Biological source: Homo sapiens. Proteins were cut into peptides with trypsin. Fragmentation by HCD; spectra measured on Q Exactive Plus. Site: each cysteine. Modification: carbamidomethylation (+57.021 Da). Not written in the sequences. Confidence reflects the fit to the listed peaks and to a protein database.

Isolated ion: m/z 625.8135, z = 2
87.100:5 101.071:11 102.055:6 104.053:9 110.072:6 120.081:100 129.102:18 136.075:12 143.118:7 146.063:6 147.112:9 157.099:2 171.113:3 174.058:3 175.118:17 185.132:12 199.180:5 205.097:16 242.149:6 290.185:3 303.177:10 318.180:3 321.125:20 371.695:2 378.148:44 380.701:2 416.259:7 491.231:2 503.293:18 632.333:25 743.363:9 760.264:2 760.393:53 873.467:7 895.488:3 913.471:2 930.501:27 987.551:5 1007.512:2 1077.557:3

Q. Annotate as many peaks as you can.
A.
ion	m/z
y1	175.118
y2	303.177
y3	416.259
y4	503.293
y5	632.333
y6	760.393
y6++	380.701
y7	873.467
y8	930.501
y9	1077.557
b1	174.058
b2	321.125
b3	378.148
b4	491.231
y6-NH3	743.363
y6-H2O++	371.695
y8-NH3	913.471
a1	146.063
int GI-CO	143.118
int GI	171.113
int FG	205.097
int IQ	242.149
int FGI	318.180
immonium Q	101.071
immonium E	102.055
immonium M	104.053
immonium F	120.081

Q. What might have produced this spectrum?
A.
1. [+42.0106]-MFGIQESIQR (99%)

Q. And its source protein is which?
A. Transcription factor COE1 (EBF1, Q9UH73), residues 1 to 10.